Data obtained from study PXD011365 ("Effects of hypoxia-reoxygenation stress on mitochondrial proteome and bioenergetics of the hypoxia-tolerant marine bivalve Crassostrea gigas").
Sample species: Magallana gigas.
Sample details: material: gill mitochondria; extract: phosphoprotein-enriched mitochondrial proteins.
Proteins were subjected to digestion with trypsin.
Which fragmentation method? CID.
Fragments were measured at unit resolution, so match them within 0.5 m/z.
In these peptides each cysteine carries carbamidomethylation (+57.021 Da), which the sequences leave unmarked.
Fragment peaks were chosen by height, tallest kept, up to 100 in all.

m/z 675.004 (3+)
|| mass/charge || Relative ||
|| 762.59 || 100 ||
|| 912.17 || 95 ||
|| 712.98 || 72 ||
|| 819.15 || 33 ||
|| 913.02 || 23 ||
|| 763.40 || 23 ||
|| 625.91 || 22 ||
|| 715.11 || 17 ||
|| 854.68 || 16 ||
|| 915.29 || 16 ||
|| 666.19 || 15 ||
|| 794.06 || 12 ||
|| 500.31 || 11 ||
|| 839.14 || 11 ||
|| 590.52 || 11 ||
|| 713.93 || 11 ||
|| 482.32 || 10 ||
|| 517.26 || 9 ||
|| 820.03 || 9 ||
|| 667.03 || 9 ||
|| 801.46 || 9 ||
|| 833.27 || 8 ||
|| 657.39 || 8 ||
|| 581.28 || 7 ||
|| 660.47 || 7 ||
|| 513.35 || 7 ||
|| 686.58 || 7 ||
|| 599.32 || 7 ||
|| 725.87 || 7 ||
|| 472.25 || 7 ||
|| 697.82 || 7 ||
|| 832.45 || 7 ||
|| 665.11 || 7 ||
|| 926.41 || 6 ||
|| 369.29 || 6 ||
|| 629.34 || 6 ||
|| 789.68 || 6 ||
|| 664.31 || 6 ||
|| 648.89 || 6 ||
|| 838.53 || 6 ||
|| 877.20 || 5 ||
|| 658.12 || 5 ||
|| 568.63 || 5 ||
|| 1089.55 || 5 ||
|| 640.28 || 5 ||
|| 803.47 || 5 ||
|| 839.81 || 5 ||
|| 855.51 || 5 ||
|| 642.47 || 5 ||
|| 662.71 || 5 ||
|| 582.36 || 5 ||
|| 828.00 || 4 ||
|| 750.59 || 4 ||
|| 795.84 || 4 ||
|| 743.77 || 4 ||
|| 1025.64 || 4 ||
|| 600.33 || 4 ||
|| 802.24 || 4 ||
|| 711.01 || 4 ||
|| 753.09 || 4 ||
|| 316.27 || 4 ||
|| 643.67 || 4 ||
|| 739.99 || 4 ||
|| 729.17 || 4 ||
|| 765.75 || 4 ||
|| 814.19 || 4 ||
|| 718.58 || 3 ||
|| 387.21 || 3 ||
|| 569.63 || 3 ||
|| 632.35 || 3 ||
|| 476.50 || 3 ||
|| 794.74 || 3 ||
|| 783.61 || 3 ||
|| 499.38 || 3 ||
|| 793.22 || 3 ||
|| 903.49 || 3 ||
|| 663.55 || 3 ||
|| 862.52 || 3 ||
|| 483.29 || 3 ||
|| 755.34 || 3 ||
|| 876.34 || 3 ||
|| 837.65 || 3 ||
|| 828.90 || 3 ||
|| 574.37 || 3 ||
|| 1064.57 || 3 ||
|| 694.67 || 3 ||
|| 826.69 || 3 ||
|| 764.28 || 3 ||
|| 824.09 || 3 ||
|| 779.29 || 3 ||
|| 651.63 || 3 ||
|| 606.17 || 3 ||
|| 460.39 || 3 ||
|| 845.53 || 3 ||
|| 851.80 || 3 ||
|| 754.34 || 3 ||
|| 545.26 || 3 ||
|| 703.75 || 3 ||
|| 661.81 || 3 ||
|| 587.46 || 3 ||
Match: SLDALVSSADLGTYGTHSTK
Confidence in the match: secure, 99%
Modified residues: none | Calculated mass: 2021.9906 Da | Intensity explained: 44% | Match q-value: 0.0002 | Neutral mass: 2021.990 Da
Matched peaks: 387.21 -> b4; 482.32 -> b5-18; 483.29 -> b5-18 13C; 500.31 -> b5; 590.52 -> y11^2+; 599.32 -> b6; 625.91 -> y12^2+; 712.98 -> y14^2+; 762.59 -> y15^2+; 819.15 -> y16^2+; 854.68 -> y17^2+; 912.17 -> y18^2+; 1064.57 -> y10